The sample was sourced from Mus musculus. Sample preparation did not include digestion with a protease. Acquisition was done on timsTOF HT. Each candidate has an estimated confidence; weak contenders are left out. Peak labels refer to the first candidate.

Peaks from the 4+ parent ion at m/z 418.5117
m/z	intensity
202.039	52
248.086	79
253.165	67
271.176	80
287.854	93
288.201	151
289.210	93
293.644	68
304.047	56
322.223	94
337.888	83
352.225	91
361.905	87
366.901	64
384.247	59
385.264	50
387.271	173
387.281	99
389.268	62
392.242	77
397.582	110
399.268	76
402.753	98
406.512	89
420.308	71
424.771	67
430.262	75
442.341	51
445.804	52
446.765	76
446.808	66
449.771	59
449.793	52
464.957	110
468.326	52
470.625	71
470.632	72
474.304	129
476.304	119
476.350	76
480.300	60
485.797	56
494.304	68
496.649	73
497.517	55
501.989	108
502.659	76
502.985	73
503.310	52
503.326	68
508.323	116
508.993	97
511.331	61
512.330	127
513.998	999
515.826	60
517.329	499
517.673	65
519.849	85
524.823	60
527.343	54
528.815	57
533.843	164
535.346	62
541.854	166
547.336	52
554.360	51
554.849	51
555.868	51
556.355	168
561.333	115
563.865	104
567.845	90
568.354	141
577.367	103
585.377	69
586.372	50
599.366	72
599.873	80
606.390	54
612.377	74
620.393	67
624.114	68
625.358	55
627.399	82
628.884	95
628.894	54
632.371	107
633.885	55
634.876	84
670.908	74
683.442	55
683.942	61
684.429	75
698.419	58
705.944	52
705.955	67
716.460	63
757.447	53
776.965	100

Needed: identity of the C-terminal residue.
The residue is arginine (R).

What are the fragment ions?
288.20 is y(2) | 387.27 is y(3) | 474.30 is y(4) | 561.33 is y(5) | 632.37 is y(6) | 476.30 is y(12)³⁺ | 514.00 is y(13)³⁺ | 599.37 is b(10)²⁺ | 271.18 is y(2)-NH3 | 511.33 is b(8)-H2O²⁺ | 547.34 is b(9)-NH3²⁺ | 599.87 is b(10)²⁺ 13C

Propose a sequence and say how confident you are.
#1 MLRLQKRLASSVLR, 99%

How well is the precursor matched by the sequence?
The error is +2.3 ppm, given a calculated m/z of 418.5107.

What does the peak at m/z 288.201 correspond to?
m/z 288.201 is due to y(2), that is, the last 2 residues (LR), charge 1+.